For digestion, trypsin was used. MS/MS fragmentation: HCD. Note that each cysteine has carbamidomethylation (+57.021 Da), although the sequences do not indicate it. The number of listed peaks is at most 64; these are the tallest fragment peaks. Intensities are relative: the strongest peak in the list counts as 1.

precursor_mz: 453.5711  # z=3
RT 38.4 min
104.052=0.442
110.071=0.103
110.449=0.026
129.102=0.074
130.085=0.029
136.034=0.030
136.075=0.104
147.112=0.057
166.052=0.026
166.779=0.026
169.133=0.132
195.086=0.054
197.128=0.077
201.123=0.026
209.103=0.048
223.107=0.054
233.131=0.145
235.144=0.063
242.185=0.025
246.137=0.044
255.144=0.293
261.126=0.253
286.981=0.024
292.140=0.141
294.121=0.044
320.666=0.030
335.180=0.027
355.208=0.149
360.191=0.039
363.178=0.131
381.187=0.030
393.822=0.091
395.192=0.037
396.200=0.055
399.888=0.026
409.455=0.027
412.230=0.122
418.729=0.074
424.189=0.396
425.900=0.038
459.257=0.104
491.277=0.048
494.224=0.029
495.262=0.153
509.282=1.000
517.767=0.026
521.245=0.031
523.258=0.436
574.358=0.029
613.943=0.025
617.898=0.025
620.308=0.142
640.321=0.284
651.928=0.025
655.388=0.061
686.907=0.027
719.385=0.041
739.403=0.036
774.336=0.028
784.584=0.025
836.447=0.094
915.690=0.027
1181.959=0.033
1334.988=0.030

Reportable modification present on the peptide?
Yes: oxidation on M1.

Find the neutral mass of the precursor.
Subtract 1.00728 from the m/z and multiply the result by 3: 1357.691 Da.

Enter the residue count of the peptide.
The peptide has 12 residues.

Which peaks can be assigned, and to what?
104.052 -> imm M, 110.071 -> imm H, 129.102 -> y1-H2O, 130.085 -> y1-NH3, 136.075 -> imm Y, 147.112 -> y1, 195.086 -> internal GH, 197.128 -> b2-CH4SO, 201.123 -> y2-NH3, 209.103 -> internal HA, 233.131 -> a2, 255.144 -> y5++, 261.126 -> b2, 292.140 -> internal PGH, 320.666 -> y6++, 355.208 -> y3, 360.191 -> b3-CH4SO, 363.178 -> internal PGHA, 396.200 -> a3, 412.230 -> y4, 418.729 -> y8++, 424.189 -> b3, 459.257 -> b4-CH4SO, 495.262 -> a4, 509.282 -> y5, 523.258 -> b4, 620.308 -> b5, 640.321 -> y6, 719.385 -> b6, 836.447 -> y8

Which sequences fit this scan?
M[Oxidation]LYVPVMPGHAK
Chance of being right: 99%